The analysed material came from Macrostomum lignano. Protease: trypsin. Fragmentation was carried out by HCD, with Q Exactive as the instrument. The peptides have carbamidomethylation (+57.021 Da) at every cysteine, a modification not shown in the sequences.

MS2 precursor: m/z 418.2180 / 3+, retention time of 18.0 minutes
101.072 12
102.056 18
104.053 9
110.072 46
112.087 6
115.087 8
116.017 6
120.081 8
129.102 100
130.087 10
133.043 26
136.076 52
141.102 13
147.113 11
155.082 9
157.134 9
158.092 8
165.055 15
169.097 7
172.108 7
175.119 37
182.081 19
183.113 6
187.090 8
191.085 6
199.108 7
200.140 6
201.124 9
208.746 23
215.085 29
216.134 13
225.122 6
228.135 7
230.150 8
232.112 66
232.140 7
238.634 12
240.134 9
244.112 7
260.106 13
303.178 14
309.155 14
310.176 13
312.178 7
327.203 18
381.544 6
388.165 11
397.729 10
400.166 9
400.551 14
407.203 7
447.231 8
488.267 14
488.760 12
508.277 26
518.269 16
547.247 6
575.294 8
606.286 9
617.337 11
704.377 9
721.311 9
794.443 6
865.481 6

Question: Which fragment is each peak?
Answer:
y1	182.081
y2	310.176
y4	508.277
y7	794.443
y7++	397.729
y8	865.481
b2	260.106
b3	388.165
y9-H2O++	488.267
y9-NH3++	488.760
a1	133.043
a2	232.112
internal-KPT	327.203
imm(Q)	101.072
imm(Y)	136.076

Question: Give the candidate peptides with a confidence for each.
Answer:
- CVQAASKPTKY (confidence 99%)

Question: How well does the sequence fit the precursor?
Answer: We calculate m/z 418.2167, so the error is +3.2 ppm.